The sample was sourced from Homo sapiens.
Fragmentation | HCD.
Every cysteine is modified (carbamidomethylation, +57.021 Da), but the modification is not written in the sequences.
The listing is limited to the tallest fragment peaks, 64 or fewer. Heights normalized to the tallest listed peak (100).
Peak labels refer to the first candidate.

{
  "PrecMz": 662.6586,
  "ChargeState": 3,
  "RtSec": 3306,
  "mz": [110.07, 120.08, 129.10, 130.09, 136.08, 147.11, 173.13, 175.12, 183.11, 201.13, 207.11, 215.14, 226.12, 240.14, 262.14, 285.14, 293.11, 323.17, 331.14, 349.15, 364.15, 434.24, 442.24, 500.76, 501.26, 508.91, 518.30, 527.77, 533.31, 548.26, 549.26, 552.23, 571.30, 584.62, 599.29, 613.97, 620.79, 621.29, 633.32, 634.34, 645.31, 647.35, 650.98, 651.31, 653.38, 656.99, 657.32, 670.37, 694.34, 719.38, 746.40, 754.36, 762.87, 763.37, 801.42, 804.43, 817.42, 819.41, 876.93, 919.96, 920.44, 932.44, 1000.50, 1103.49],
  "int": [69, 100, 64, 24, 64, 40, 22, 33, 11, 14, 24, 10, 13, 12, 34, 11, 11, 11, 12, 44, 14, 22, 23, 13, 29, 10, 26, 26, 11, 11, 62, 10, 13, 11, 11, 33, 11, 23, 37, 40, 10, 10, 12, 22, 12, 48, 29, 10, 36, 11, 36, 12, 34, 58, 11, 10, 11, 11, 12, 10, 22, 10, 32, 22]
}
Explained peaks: H immonium (110.07) | F immonium (120.08) | y1-H2O (129.10) | y1-NH3 (130.09) | y1 (147.11) | a2 (207.11) | y2 (262.14) | internal HF (285.14) | b3-H2O (331.14) | b3 (349.15) | y7 2+ (442.24) | y4 (518.30) | y9 2+ (527.77) | a5 (571.30) | y15 3+ (584.62) | b5 (599.29) | b11 2+ (620.79) | y5 (633.32) | parent-NH3 3+ (656.99) | y12 2+ (694.34) | y6 (746.40) | y13-NH3 2+ (754.36) | y13 2+ (762.87) | y13 2+ M+1 (763.37) | y14 2+ (819.41) | y16 2+ (919.96) | b16 2+ (920.44) | b10 (1103.49)
Peptide: FSNLHFADNGHLDQKDK, probability 0.99
Elemental formula: C87H128N26O28 | Calculated monoisotopic mass: 1984.9391 Da | Error: +7.5 ppm | Share of listed intensity explained: 56% | Cleavages seen: 12 of 16 | Species: Homo sapiens | Observed mass: 1984.954 Da | Order not fixed by the main ion series: F6-D8, N9-G10, Q14-K15